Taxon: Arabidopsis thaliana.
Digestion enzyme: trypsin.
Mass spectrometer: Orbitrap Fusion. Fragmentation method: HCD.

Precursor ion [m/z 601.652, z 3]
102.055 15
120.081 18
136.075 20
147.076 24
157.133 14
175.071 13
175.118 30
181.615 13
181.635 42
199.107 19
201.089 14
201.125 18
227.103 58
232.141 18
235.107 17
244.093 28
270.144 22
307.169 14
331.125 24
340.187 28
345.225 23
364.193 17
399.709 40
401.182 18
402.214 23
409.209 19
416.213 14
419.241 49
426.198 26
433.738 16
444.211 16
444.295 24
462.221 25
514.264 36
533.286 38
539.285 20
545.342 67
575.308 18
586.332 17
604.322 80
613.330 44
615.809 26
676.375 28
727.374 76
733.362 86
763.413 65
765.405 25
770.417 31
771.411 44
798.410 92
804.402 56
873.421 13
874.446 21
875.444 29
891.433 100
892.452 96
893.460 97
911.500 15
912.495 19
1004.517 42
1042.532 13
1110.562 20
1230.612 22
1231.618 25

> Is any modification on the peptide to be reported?
No, none.

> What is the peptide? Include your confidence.
RDEIVNAIESMTVIGR [0.99]

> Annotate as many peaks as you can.
immonium E	102.055
y1	175.118
b3(2+)	201.089
y2	232.141
b5(2+)	307.169
y3	345.225
b6(2+)	364.193
b7(2+)	399.709
b3	401.182
y4	444.295
b4	514.264
y5	545.342
b5	613.330
y6	676.375
b6	727.374
y7	763.413
a7	770.417
b7	798.410
y8-18	874.446
y8	892.452
y8 13C	893.460
b8	911.500

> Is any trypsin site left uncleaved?
Total missed: 1 (after R1).

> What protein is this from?
Probable plastid-lipid-associated protein 11, chloroplastic (PAP11, O81304), residues 60 to 75 (shared; other genes: 1).

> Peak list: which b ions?
b3, b4, b5, b6, b7 and b8.